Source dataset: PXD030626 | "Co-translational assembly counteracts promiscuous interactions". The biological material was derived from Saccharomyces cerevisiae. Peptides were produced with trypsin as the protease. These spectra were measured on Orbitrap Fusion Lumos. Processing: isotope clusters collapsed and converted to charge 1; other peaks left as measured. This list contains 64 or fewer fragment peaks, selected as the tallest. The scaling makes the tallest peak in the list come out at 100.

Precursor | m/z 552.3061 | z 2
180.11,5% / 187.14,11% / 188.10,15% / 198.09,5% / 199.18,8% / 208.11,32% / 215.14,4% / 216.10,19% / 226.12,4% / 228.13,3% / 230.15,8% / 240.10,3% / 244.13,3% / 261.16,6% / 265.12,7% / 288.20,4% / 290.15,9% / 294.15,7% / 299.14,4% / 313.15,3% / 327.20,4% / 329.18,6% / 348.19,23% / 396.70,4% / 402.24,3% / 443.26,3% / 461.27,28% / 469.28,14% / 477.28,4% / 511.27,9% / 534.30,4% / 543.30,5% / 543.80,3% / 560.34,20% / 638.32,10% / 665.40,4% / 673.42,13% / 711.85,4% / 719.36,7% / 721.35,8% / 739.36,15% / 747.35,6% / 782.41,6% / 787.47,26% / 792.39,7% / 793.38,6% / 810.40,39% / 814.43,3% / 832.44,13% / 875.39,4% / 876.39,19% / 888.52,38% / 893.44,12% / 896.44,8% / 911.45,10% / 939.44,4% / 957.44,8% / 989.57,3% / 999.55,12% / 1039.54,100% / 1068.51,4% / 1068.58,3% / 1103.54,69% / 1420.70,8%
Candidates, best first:
* NTTNLVLSNK [99%]
Calculated mass: 1102.5982 Da; Explained intensity: 30%; Bonds covered: 8 of 9; Protein: Conserved oligomeric Golgi complex subunit 6 (COG6, P53959); Residues: 136-145; Species: Saccharomyces cerevisiae; Neutral mass: 1102.598 Da; Order not shown by the fragments: N9-K10
Annotated peaks:
261.16  y2
348.19  y3
461.27  y4
560.34  y5
673.42  y6
787.47  y7
888.52  y8
989.57  y9
216.10  b2
244.13  y2-NH3
443.26  y4-H2O
198.09  b2-H2O
299.14  b3-H2O
188.10  a2
543.30  parent-H2O²⁺
543.80  parent-NH3²⁺
327.20  NLV internal
329.18  TNL internal